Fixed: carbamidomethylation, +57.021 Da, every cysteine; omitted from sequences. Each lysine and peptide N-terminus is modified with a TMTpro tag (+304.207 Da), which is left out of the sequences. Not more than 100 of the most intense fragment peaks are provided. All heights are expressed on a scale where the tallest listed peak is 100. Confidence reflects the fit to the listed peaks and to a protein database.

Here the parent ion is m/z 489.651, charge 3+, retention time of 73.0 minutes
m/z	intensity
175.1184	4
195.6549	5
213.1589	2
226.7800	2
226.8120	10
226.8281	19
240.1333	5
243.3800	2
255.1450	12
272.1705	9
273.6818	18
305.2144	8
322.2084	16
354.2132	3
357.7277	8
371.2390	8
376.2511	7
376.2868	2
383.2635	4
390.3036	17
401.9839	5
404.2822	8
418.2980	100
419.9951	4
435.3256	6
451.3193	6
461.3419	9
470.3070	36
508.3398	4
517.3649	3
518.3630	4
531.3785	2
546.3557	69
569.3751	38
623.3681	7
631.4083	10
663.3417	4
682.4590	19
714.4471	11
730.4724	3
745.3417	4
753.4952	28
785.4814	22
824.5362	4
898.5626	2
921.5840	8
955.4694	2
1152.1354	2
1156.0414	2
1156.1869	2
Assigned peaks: 418.2980 b1, 546.3557 b2, 569.3751 y5, 470.3070 y4, 753.4952 y7, 785.4814 b5, 682.4590 y6, 390.3036 a1, 255.1450 y2-NH3, 714.4471 b4, 272.1705 y2, 305.2144 intact tag, 371.2390 y3, 921.5840 y9, 240.1333 int PAA, 518.3630 a2, 383.2635 int AIVV, 175.1184 y1, 824.5362 y8, 354.2132 y3-NH3, 213.1589 int IV, 898.5626 b6
Peptide: IQPAAIVVVPR (confident, 99%)
Modifications: only the fixed ones
Explained intensity: 70%
Bonds covered: 10 of 10
Source protein: Hxdroxypyruvate reductase (Bd3195, Q6MIG3)
Protein positions: 44-54
Observed mass: 1465.931 Da
Residues whose order the peaks leave open: none

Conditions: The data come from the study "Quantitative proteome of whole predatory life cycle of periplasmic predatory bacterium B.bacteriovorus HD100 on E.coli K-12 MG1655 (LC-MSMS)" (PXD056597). Organism of origin: Bdellovibrio bacteriovorus HD100. Conditions of this sample: strain: HD100 and K-12 MG1655; material: cell pellet; genotype: wild type; medium: Ca/HEPES buffer. The peptides come from proteins digested with trypsin. The peptides were measured on Orbitrap Fusion Lumos.